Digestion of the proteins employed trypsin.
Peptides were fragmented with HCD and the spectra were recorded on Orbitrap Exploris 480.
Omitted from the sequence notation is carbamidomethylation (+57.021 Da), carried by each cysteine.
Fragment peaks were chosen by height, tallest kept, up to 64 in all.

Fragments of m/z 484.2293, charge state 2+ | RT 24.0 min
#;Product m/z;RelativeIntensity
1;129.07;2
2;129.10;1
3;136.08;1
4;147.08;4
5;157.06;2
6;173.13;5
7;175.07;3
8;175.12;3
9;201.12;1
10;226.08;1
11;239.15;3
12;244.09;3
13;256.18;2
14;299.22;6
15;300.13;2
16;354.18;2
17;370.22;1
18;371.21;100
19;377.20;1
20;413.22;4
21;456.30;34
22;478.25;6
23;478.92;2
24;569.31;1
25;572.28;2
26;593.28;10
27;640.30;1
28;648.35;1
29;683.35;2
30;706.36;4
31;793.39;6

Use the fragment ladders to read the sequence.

Precursor at m/z 484.2293 and 2+, hence neutral mass 966.444 Da.

y-ion series, C-terminus onward, starting at 19.018 (water plus a proton):
y1 175.12: +156.10 = R
y3 377.20: +202.08 = a gap consistent with A + M, or T + T
y4 478.25: +101.05 = T
y5 593.28: +115.03 = D
y6 706.36: +113.08 = L/I
y7 793.39: +87.03 = S
Step from the final y ion to the whole peptide (MH+): 174.06 = a mass that would fit S + S

These steps get as far as [gap 174.06]SLDT[gap 202.08]R, leaving the gaps open. I and L are not distinguished.

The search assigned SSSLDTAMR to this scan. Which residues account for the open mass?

Gap 174.06 -> SS (174.064)
Gap 202.08 -> AM (202.078)
Whole peptide: calculated 966.444 Da, measured 966.444.

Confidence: almost certain, 99%
Labelled peaks:
| m/z | ion |
|---|---|
| 147.08 | a2 |
| 157.06 | b2-18 |
| 175.07 | b2 |
| 175.12 | y1 |
| 244.09 | b3-18 |
| 377.20 | y3 |
| 478.25 | y4 |
| 593.28 | y5 |
| 706.36 | y6 |
| 793.39 | y7 |